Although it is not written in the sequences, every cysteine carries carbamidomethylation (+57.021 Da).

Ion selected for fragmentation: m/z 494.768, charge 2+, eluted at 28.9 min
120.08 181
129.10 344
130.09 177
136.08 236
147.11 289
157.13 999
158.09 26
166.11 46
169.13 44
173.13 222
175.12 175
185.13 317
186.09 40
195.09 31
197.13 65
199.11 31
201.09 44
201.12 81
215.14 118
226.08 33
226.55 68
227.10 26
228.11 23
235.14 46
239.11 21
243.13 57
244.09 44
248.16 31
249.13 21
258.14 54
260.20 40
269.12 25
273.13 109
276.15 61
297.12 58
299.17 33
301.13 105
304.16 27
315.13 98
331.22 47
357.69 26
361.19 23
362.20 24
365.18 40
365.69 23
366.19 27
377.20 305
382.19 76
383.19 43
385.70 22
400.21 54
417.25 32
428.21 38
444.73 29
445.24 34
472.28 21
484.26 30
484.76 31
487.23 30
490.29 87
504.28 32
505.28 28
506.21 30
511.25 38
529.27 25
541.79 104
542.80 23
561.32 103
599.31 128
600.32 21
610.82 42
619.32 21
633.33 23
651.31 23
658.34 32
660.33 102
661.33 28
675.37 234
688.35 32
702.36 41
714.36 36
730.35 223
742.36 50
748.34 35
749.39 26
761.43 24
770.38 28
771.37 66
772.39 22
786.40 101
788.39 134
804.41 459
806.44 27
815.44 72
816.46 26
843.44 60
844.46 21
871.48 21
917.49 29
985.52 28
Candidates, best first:
1. ALENAITEK (prob. 0.99)
PTMs: none
Formula: C42H73N11O16
Explained intensity: 52%
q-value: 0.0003
Organism: Fervidobacterium pennivorans
Cleavage: one end was not made by the enzyme
Order not shown by the fragments: none
Matched peaks: a2 157.13; y7 804.41; y1-18 129.10; b2 185.13; y3 377.20; y1 147.11; y6 675.37; y1-17 130.09; internal IT 215.14; y5 561.32; y7-18 786.40; internal ENA 315.13; y4 490.29; internal IT-18 197.13; y2 276.15; internal ENA-18 297.12; internal LE 243.13; y2-18 258.14; internal EN 244.09; internal NA 186.09; b4 428.21; internal EN-18 226.08; internal NAI 299.17; y6-17 658.34; y8 917.49; internal NA-28 158.09; y4-18 472.28

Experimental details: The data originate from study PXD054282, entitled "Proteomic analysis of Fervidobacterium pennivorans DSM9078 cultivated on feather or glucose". The sample originates from Fervidobacterium pennivorans DSM 9078. Conditions of this sample: strain: DSM 9078; genome: CP003260. Protease for the digest: trypsin. The peptides were measured on Orbitrap Exploris 480.